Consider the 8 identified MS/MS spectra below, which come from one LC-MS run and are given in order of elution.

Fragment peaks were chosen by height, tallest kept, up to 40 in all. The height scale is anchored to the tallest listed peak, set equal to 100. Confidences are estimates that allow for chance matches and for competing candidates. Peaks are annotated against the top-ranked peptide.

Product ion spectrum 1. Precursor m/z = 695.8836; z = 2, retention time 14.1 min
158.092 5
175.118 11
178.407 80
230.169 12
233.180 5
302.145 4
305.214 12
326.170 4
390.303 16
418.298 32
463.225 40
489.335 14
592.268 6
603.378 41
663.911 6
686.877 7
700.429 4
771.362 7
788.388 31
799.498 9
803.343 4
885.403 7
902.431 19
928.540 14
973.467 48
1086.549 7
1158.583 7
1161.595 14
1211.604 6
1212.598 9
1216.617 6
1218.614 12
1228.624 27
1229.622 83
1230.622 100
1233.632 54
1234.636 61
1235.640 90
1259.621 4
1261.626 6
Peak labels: y1 = 175.118; y5 = 463.225; y6 = 592.268; y8 = 788.388; y9 = 902.431; y10 = 973.467; b1 = 418.298; b2 = 489.335; b3 = 603.378; b4 = 700.429; b5 = 799.498; b6 = 928.540; y1-NH3 = 158.092; y3-NH3 = 302.145; y8-NH3 = 771.362; y9-NH3 = 885.403; a1 = 390.303; prec-H2O(2+) = 686.877; internal PVE = 326.170; intact tag = 305.214
Proposed sequence: [TMTpro]-IANPVEGSSGR
Probability correct: 0.99
Explained intensity: 36%
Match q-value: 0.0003
Observed mass: 1389.753 Da

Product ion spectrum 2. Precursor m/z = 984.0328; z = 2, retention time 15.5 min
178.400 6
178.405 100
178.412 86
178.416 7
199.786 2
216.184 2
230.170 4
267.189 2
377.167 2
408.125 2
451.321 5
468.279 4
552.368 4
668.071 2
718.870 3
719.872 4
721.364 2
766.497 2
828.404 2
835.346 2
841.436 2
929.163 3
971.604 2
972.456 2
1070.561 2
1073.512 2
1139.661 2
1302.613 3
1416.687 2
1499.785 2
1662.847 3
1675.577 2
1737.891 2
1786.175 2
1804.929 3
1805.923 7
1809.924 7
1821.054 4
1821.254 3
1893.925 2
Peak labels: y1 = 451.321; y2 = 552.368; y4 = 766.497; y8 = 1139.661; y12 = 1499.785; b1 = 468.279; b5 = 828.404; b7 = 972.456; b8 = 1073.512; b10 = 1302.613
Proposed sequence: [TMTpro]-YSGSEGSTQTLTK[TMTpro]
Probability correct: 0.90
Explained intensity: 10%
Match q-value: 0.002
Observed mass: 1966.051 Da

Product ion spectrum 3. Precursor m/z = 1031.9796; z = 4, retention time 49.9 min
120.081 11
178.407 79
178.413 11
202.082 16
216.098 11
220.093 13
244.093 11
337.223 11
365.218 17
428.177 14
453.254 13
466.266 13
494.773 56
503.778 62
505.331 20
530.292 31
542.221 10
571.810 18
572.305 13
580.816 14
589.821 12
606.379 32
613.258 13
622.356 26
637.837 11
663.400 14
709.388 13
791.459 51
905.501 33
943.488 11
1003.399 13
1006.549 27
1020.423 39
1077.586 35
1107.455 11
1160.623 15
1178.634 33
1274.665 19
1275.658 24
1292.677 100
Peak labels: y2 = 220.093; y10 = 1020.423; y11 = 1107.455; b2 = 505.331; b3 = 606.379; b4 = 663.400; b5 = 791.459; b6 = 905.501; b7 = 1006.549; b8 = 1077.586; b9 = 1178.634; b10 = 1292.677; y2-H2O = 202.082; y10-NH3 = 1003.399; b9-H2O = 1160.623; b10-H2O = 1274.665; b10-NH3 = 1275.658; internal NT = 216.098; internal NE = 244.093; internal PPGL = 365.218; internal PSNE = 428.177; internal PPGLT = 466.266; internal PSNEN = 542.221; internal PSNENA = 613.258; imm F = 120.081
Proposed sequence: [TMTpro]-SLTGQNTATNPPGLTGVSFSSSSSSSSSSSPSNENATSNS
Probability correct: 0.90
Explained intensity: 61%
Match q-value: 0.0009
Observed mass: 4123.889 Da

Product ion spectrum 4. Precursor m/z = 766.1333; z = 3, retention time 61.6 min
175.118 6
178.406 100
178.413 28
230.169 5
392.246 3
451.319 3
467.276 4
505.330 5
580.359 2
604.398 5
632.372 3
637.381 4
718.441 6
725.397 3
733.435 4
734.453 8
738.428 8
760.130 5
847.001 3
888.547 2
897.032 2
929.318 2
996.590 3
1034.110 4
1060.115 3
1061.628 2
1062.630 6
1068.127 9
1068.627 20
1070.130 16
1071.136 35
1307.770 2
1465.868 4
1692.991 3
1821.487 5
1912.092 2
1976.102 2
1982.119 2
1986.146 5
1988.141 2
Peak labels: y1 = 175.118; y6 = 632.372; y12 = 1465.868; y12(2+) = 733.435; y14 = 1692.991; y14(2+) = 847.001; b1 = 392.246; b2 = 505.330; b3 = 604.398; b4 = 718.441; b6 = 888.547; prec-H2O(3+) = 760.130
Proposed sequence: [TMTpro]-SLVNLGGSK[TMTpro]SISISVAR
Probability correct: 0.90
Explained intensity: 14%
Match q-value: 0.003
Observed mass: 2295.378 Da

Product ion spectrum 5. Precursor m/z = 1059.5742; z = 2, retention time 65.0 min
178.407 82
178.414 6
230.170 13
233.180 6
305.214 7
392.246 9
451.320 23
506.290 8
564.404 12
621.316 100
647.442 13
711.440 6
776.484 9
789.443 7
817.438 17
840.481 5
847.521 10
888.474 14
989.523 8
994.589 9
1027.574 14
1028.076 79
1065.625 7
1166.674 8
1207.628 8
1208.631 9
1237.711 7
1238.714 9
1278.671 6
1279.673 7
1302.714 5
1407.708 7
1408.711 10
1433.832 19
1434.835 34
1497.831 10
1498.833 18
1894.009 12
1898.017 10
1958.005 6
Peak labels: y1 = 451.320; y2 = 564.404; y3 = 711.440; y4 = 840.481; y11 = 1497.831; b1 = 392.246; b2 = 506.290; b3 = 621.316; b5 = 817.438; b6 = 888.474; b7 = 989.523; b9 = 1207.628; b10 = 1278.671; b11 = 1407.708; y3-CH4SO = 647.442; y4-CH4SO = 776.484; y5-CH4SO = 847.521; y6-CH4SO = 994.589; y7-CH4SO = 1065.625; y8-CH4SO = 1166.674; y9-CH4SO = 1237.711; y11-CH4SO = 1433.832; a5 = 789.443; prec-CH4SO(2+) = 1027.574; intact tag = 305.214; b9 iso1 = 1208.631; y9-CH4SO iso1 = 1238.714; b10 iso1 = 1279.673; b11 iso1 = 1408.711
Proposed sequence: [TMTpro]-SNDPVATAFAEM[Oxidation]LK[TMTpro]
Probability correct: 0.99
Explained intensity: 58%
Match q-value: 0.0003
Observed mass: 2117.134 Da

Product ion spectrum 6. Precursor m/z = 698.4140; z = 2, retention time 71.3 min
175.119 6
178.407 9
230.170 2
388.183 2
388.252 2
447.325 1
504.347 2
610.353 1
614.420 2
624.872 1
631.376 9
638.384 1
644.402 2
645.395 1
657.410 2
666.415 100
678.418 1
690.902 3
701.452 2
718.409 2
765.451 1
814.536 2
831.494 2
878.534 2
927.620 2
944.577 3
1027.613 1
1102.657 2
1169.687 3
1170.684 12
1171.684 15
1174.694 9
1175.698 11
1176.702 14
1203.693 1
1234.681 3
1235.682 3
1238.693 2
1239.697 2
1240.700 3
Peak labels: y1 = 175.119; y5 = 631.376; y6 = 718.409; y7 = 831.494; y8 = 944.577; b3 = 678.418; b4 = 765.451; b5 = 878.534; y3-NH3 = 388.183; b3-CH4SO = 614.420; b4-CH4SO = 701.452; b5-CH4SO = 814.536; b6-CH4SO = 927.620; b8-H2O = 1203.693; prec-CH4SO(2+) = 666.415
Proposed sequence: [TMTpro]-M[Oxidation]LISILTER
Probability correct: 0.90
Explained intensity: 55%
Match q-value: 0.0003
Observed mass: 1394.813 Da

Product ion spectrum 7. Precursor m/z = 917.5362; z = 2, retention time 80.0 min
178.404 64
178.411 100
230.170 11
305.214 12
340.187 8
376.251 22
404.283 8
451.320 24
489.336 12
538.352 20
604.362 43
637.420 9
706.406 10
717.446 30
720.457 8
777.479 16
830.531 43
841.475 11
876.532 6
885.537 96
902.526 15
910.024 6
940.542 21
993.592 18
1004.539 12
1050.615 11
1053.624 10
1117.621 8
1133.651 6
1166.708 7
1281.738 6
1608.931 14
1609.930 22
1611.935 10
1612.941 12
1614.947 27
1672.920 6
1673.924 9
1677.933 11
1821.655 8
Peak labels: y1 = 451.320; y2 = 538.352; y3 = 637.420; y5 = 841.475; y6 = 1004.539; y7 = 1117.621; b1 = 376.251; b2 = 489.336; b3 = 604.362; b4 = 717.446; b5 = 830.531; b6 = 993.592; b7 = 1050.615; y4-CH4SO = 720.457; y5-CH4SO = 777.479; y6-CH4SO = 940.542; y7-CH4SO = 1053.624; y8-CH4SO = 1166.708; y9-CH4SO = 1281.738; b8-CH4SO = 1133.651; prec-CH4SO(2+) = 885.537; intact tag = 305.214
Proposed sequence: [TMTpro]-ALDLLYGM[Oxidation]VSK[TMTpro]
Probability correct: 0.99
Explained intensity: 56%
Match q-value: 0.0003
Observed mass: 1833.058 Da

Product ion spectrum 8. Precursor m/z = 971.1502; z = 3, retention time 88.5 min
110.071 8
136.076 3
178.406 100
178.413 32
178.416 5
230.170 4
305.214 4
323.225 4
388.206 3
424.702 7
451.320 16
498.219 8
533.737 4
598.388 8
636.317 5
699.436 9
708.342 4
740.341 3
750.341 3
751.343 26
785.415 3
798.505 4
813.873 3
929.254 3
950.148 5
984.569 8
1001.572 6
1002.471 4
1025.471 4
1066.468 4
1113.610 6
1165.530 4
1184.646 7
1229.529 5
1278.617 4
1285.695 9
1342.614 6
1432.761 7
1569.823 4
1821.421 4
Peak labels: y1 = 451.320; y2 = 598.388; y3 = 699.436; y4 = 798.505; y6 = 984.569; y7 = 1113.610; y8 = 1184.646; y9 = 1285.695; y10 = 1432.761; y11 = 1569.823; y11(2+) = 785.415; b3 = 636.317; b4 = 751.343; b7 = 1066.468; b8 = 1229.529; b9 = 1342.614; b10(2+) = 740.341; b11(2+) = 813.873; b7-CH4SO = 1002.471; b8-CH4SO = 1165.530; b9-CH4SO = 1278.617; imm H = 110.071; imm Y = 136.076; intact tag = 305.214
Proposed sequence: [TMTpro]-ESDDPM[Oxidation]AYIHFTAEGEVTFK[TMTpro]
Probability correct: 0.99
Explained intensity: 45%
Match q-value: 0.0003
Observed mass: 2910.429 Da

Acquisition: Species sampled: Homo sapiens. Sample details: strain: HCT116; material: cell lysate; extract: soluble fraction after 48-58 °C heat gradient; multiplexed treatments: water control, O-acetyl-ADP-ribose, ADP-ribose, nicotinamide, NAD, AMP (1 mM each). Peptides were generated by digestion with trypsin. Peptides were fragmented with HCD and the spectra were recorded on Orbitrap Fusion Lumos.